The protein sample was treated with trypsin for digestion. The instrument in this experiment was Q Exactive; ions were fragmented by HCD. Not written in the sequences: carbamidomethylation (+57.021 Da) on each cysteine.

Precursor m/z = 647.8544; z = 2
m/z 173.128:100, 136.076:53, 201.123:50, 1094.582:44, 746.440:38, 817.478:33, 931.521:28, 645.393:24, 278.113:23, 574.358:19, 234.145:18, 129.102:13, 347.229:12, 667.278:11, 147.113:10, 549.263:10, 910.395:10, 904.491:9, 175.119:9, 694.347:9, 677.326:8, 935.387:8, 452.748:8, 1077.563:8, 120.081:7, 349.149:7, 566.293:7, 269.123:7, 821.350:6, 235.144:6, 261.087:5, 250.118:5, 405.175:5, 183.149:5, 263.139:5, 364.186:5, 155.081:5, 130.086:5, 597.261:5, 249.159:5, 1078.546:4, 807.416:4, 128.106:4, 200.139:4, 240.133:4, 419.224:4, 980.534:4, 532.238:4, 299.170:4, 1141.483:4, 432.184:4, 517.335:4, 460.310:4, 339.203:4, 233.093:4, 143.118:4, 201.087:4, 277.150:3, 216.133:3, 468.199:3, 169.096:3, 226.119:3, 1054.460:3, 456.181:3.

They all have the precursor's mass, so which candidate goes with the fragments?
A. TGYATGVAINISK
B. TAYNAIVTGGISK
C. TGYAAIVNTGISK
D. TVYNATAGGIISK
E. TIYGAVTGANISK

Pick D, TVYNATAGGIISK. Count the b and y ions that match: 5 for A, 3 for B, 3 for C, 14 for D and 3 for E.

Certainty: 0.99
Annotation:
147.113: y1
234.145: y2
347.229: y3
460.310: y4
517.335: y5
574.358: y6
645.393: y7
746.440: y8
817.478: y9
931.521: y10
1094.582: y11
201.123: b2
364.186: b3
549.263: b5
129.102: y1-H2O
130.086: y1-NH3
216.133: y2-H2O
1077.563: y11-NH3
532.238: b5-NH3
173.128: a2
235.144: internal VY-CO
250.118: internal YN-CO
263.139: internal VY
278.113: internal YN
299.170: internal AGGI
349.149: internal YNA
136.076: imm Y